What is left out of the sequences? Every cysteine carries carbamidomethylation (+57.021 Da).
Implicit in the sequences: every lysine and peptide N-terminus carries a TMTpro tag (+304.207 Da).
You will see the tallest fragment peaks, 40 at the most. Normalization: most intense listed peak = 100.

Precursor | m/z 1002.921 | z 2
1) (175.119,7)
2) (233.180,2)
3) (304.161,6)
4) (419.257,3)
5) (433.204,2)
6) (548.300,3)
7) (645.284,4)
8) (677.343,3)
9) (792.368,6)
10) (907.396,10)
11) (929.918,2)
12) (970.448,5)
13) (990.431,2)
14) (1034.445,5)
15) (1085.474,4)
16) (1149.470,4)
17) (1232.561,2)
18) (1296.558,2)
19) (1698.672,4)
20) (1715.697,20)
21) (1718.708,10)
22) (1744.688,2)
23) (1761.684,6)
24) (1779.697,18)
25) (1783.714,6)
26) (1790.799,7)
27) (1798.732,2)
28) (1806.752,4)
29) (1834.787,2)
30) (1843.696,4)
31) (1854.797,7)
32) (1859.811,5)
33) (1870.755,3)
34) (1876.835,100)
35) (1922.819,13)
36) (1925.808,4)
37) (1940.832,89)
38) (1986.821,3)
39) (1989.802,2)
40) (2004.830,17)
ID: NEEDDM(+15.99)LEM(+15.99)EEER
Confidence: probable
Modifications: oxidation on M6 and oxidation on M9; Calculated mass: 2003.8261 Da; Matched intensity: 20%; From protein: Nucleobindin-1 (LOC103057828, A0A9F5IHT0); Position in protein: 270-282; Precursor neutral mass: 2003.827 Da
Marked peaks: 175.119 [y1+], 304.161 [y2+], 419.257 [b1+], 433.204 [y3+], 548.300 [b2+], 645.284 [y5-CH4SO+], 677.343 [b3+], 792.368 [b4+], 907.396 [b5+], 990.431 [b6-CH4SO+], 1034.445 [y8-CH4SO+], 1149.470 [y9-CH4SO+], 1232.561 [b8-CH4SO+], 1296.558 [b8+], 2004.830 [precursor+]

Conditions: This sample is of Python bivittatus origin. The study asks how post-prandial cardiac hypertrophy in Burmese pythons regresses during fasting after a meal. Python ventricular tissue from several feeding timepoints (2 pythons per timepoint, 2 preparations per ventricle) was profiled by TMT-based proteomics alongside transcriptomics, and FoxO1 function was tested in cultured cardiomyocytes treated with post-fed python plasma. Conditions of this sample: material: heart ventricle tissue; mixed: pooled feeding timepoints (TMT multiplex). Proteins were digested with trypsin. What were the spectra measured on? Q Exactive HF-X. Processing: isotope clusters collapsed and converted to charge 1; other peaks left as measured.